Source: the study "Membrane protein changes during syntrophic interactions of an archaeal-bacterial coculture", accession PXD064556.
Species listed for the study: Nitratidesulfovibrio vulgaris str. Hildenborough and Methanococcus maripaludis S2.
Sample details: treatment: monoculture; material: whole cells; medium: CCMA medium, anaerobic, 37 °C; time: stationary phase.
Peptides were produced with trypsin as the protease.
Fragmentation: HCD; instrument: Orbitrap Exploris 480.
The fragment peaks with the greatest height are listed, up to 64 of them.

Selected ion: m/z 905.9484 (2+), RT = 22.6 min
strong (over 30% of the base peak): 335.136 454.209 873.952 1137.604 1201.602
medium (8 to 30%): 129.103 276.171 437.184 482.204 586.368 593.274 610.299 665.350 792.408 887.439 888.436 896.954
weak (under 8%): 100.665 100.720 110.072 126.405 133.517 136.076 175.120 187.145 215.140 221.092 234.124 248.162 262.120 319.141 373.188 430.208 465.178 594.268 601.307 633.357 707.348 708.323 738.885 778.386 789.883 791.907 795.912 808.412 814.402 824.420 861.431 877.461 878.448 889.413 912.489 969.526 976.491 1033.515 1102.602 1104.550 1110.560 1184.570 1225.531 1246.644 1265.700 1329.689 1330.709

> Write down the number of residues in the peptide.
Residues: 17.

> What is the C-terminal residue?
It is arginine (R).

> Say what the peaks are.
y1 +R (175.12), y5 (586.37), y9 (976.49), y10 +G (1033.52), y11 +A (1104.55), y12 +P (1201.60), y12(2+) (601.31), y13 +K (1329.69), y13(2+) (665.35), y14(2+) +F (738.89), y15(2+) +N (795.91), y16(2+) +G (824.42), b2 +YG (221.09), b3 +N (335.14), b4 +F (482.20), b5 +K (610.30), b6 +P (707.35), b7 +A (778.39), b12 (1225.53), y9-64 (912.49), y12-64 (1137.60), y12-17 (1184.57), y13-64 (1265.70), b4-17 (465.18), b5-17 (593.27), a4 (454.21), precursor-64(2+) (873.95), precursor-18(2+) (896.95), int. NF-28 (234.12), int. NF (262.12), int. FK (276.17), int. GNF (319.14), imm Y (136.08)

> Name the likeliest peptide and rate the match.
YGNFKPAGGAM(+15.99)DLNLAR, 99%

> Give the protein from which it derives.
Coenzyme F420 hydrogenase subunit alpha (fruA, Q6LXG9, Methanococcus maripaludis), residues 276 to 292.

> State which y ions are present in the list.
y1, y5, y9, y10, y11, y12, y13, y14, y15 and y16.

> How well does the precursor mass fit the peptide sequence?
Using the theoretical m/z of 905.9489, one obtains an error of -0.5 ppm.